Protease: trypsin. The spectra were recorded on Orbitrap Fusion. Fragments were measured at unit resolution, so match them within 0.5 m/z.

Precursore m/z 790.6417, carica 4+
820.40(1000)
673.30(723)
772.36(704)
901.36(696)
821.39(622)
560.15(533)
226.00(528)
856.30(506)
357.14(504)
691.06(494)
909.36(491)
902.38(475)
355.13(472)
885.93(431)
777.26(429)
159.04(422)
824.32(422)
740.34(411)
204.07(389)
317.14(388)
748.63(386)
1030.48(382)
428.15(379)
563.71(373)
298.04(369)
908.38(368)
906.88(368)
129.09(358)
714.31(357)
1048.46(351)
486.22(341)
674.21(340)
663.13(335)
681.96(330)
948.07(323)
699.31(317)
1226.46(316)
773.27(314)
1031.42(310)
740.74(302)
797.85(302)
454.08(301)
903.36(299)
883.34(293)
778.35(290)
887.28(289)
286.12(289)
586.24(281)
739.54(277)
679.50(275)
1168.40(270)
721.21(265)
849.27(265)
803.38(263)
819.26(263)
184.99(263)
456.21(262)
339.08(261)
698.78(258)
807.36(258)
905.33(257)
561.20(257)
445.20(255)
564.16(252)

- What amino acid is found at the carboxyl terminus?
  K, that is, lysine.

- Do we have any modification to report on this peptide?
  Nope.

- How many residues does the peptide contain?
  The peptide is 27 residues long.

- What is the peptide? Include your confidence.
  1. WKQDYPLVVPHYSDSMSPQEVIDQIGK, firm

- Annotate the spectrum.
  y_2 (204.07), y_3 (317.14), y_4 (445.20), y_5 (560.15), y_6 (673.30), y_7 (772.36), y_8 (901.36), y_10^2 (563.71), b_5 (721.21), b_8 (1030.48), b_13^2 (807.36), b_15^2 (908.38), y_8-H2O (883.34), immonium W (159.04), y_5+i (561.20), y_6+i (674.21), y_7+i (773.27), y_8+i (902.38), b_8+i (1031.42)

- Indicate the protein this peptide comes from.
  Acetolactate synthase (Tery_2843, Q110Q7), residues 368 to 394.

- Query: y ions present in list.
  y2, y3, y4, y5, y6, y7, y8 and y10.

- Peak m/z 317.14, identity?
  Ion: y_3. m/z: 317.14. Corresponds to the last 3 residues (IGK), charge 1+.

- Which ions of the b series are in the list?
  b5, b8, b13 and b15.